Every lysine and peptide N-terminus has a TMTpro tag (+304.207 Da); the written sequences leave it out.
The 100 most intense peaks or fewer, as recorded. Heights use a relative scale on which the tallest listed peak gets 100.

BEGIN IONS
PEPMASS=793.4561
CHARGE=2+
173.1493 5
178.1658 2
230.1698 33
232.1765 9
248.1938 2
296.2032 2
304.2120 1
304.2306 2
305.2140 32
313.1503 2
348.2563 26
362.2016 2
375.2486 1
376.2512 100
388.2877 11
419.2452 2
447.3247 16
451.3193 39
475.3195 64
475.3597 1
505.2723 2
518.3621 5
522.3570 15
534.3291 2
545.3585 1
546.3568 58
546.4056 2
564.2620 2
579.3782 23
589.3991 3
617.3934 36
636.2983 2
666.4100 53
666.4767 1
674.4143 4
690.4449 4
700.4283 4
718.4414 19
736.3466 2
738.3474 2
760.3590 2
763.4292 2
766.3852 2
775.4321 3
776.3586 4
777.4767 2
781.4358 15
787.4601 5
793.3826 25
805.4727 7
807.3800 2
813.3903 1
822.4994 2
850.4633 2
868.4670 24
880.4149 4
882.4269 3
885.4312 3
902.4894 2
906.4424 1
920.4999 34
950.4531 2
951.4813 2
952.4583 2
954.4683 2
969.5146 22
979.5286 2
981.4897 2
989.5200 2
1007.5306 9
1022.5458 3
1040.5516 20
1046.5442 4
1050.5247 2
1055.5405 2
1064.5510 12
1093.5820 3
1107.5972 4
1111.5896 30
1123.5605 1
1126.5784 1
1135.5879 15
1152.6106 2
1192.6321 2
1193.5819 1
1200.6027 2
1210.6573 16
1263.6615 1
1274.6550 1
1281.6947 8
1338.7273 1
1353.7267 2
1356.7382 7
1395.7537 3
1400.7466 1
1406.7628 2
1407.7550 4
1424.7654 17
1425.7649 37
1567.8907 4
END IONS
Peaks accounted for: 376.2512: b1, 475.3195: b2, 546.3568: b3, 666.4100: y4, 451.3193: y1, 617.3934: b4, 920.4999: b7, 305.2140: intact tag, 1111.5896: y9, 348.2563: a1, 868.4670: y6, 579.3782: y3, 969.5146: y7, 1040.5516: y8, 718.4414: b5, 447.3247: a2, 1210.6573: y10, 1135.5879: b10, 781.4358: y5, 522.3570: y2, 1064.5510: b9, 1007.5306: b8, 805.4727: b6, 787.4601: b6-H2O, 518.3621: a3, 700.4283: b5-H2O, 1046.5442: b9-H2O, 1107.5972: a10, 690.4449: a5, 589.3991: a4, 1093.5820: y9-H2O, 1022.5458: y8-H2O, 850.4633: y6-H2O, 902.4894: b7-H2O, 989.5200: b8-H2O, 763.4292: y5-H2O, 777.4767: a6
Proposed sequence: AVAATSDSGAK
Chance of being right: 99%
Not ruled out: none
Modifications: only the fixed ones; Molecular formula: C55[13C]14H118N14[15N]4O23; Error: +0.5 ppm; Intensity explained: 74%; Backbone bonds with an ion: 10 of 10; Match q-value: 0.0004; Species: Mus musculus; Observed mass: 1584.898 Da

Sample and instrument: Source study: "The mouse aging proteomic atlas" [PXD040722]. Sample source (organism): Mus musculus. The sample: strain: C57BL/6J; genotype: wild type; mixed in run: ages 6, 15, 24 and 30 months. Digestion protease: trypsin. The experiment used Orbitrap Fusion Lumos as its mass spectrometer.